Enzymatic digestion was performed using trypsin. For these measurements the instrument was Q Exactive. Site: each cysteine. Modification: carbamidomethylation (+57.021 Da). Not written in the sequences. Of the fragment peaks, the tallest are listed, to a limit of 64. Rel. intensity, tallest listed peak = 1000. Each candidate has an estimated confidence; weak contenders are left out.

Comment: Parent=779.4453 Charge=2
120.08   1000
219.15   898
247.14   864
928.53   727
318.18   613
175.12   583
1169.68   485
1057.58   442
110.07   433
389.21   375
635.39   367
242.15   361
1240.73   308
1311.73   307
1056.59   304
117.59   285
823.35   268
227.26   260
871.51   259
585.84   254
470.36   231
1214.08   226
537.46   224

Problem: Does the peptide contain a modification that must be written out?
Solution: None.

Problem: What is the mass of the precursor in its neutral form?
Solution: 1556.876 Da, i.e. (m/z − 1.00728) × 2.

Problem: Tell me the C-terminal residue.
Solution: Arginine (R)

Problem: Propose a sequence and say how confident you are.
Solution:
- FVAALQGHVVTFLR	confident, 99%

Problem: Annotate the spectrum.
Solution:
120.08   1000 imm. F
219.15   898 a(2)
247.14   864 b(2)
928.53   727 y(8)
318.18   613 b(3)
175.12   583 y(1)
1169.68   485 y(10)
1057.58   442 none
110.07   433 imm. H
389.21   375 b(4)
635.39   367 y(5)
242.15   361 internal LQ
1240.73   308 y(11)
1311.73   307 y(12)
1056.59   304 y(9)
117.59   285 none
823.35   268 none
227.26   260 none
871.51   259 y(7)
585.84   254 none
470.36   231 none
1214.08   226 none
537.46   224 none

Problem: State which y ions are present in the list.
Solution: y1, y5, y7, y8, y9, y10, y11 and y12.